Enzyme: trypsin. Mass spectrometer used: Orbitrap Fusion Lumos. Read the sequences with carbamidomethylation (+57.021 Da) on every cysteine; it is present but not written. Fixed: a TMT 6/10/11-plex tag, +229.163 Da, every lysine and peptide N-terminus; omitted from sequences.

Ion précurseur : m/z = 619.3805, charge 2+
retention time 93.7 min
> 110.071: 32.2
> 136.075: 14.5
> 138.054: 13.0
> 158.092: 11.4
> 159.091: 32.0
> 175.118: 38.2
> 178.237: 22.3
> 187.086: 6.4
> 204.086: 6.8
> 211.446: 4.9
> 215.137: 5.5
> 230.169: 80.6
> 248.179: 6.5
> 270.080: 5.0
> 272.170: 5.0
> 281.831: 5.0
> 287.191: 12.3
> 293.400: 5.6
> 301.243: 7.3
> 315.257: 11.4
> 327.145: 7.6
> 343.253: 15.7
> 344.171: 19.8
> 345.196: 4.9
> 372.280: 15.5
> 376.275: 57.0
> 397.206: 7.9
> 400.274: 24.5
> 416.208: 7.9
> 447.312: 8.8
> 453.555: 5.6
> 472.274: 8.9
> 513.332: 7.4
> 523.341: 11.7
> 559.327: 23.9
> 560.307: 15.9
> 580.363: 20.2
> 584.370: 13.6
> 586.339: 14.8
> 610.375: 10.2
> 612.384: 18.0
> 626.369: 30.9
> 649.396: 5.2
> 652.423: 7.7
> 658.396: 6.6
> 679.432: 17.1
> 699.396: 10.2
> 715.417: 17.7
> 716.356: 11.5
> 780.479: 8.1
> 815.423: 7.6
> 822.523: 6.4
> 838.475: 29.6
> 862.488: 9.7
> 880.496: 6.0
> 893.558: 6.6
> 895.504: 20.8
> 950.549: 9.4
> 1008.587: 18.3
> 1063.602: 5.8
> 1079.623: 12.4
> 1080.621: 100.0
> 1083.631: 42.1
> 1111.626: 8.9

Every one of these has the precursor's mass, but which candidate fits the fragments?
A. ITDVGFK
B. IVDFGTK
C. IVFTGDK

Option A.

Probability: 0.95
Fragment assignments:
cleaved tag	230.169
a1	315.257
b1	343.253
y1	376.275
y2	523.341
b3	559.327
y3	580.363
parent-18(2+)	610.375
b4	658.396
y4	679.432
b5	715.417
b6	862.488
y6	895.504